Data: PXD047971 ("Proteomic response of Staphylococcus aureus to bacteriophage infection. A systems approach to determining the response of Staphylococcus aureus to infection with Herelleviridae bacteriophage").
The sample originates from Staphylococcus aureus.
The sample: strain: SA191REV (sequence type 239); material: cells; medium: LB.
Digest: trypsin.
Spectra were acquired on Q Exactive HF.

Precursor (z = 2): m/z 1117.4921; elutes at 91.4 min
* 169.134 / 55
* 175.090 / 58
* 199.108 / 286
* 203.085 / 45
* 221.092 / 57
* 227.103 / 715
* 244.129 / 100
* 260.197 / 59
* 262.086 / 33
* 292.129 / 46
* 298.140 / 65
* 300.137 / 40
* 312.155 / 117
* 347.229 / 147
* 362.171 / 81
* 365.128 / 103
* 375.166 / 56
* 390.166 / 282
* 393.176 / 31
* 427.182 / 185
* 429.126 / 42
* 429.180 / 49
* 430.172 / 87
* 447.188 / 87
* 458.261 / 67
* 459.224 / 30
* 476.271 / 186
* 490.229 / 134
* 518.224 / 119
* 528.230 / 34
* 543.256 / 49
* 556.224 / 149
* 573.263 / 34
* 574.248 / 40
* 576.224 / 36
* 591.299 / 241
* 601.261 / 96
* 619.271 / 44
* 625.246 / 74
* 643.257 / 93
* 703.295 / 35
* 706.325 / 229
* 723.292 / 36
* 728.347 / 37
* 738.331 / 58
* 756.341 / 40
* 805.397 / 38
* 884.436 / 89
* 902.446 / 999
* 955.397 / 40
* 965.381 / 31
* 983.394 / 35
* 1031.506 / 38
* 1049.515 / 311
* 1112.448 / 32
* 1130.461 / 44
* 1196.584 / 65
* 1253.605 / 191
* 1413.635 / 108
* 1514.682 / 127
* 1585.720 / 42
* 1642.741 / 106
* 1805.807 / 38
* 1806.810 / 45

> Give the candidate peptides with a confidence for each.
MAPEYGATC[+57.0215]GFFPVDDESLK
ID confidence: 99%
Competing matches: nothing close

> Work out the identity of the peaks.
a2 175.090
internal PE-CO 199.108
b2 203.085
internal YG 221.092
internal PE 227.103
y2 260.197
internal TC[+57.0215] 262.086
internal YGA 292.129
internal APE 298.140
b3 300.137
internal PVD 312.155
y3 347.229
internal C[+57.0215]GF 365.128
internal PEY 390.166
internal YGAT 393.176
internal PVDD 427.182
b4 429.180
internal PEYG 447.188
y4-H2O 458.261
internal FPVD 459.224
y4 476.271
internal PEYGA 518.224
internal PVDDE 556.224
y5 591.299
internal PEYGAT 619.271
internal PVDDES 643.257
y6 706.325
y7 805.397
y8-H2O 884.436
y8 902.446
y9-H2O 1031.506
y9 1049.515
y10 1196.584
y11 1253.605
y12 1413.635
y13 1514.682
y14 1585.720
y15 1642.741
y16 1805.807
y16+i 1806.810

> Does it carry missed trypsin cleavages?
There are none.

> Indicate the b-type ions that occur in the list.
b2, b3 and b4.